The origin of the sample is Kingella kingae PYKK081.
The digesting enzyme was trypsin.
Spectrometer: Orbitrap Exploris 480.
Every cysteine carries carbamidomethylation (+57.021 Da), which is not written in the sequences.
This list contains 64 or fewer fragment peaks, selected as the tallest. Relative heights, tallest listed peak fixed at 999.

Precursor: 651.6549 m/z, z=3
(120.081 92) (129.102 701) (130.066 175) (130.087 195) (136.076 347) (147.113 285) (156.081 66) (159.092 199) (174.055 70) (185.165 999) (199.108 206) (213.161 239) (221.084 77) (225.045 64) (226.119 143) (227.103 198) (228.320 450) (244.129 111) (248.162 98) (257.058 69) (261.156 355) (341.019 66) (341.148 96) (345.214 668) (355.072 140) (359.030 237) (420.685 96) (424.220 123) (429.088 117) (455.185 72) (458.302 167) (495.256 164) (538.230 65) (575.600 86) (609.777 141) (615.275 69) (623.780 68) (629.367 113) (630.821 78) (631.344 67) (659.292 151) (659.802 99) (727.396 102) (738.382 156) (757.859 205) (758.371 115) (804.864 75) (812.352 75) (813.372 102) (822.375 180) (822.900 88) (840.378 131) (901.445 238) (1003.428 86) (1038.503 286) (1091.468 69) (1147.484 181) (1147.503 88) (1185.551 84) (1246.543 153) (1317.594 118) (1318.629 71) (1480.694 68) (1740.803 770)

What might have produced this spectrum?
VLPENNTFHYSGVAYNK 99%

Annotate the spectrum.
a2 (185.165), y15 (1740.803), y1-H2O (129.102), y2 (261.156), imm(Y) (136.076), y9 (1038.503), y1 (147.113), b2 (213.161), y8 (901.445), internal-PE-CO (199.108), y13²⁺ (757.859), internal-PE (227.103), y1-NH3 (130.087), y14²⁺ (822.375), y4 (495.256), y7 (738.382), y3 (424.220), y2-NH3 (244.129), y14-H2O²⁺ (813.372), internal-PEN (341.148), imm(F) (120.081)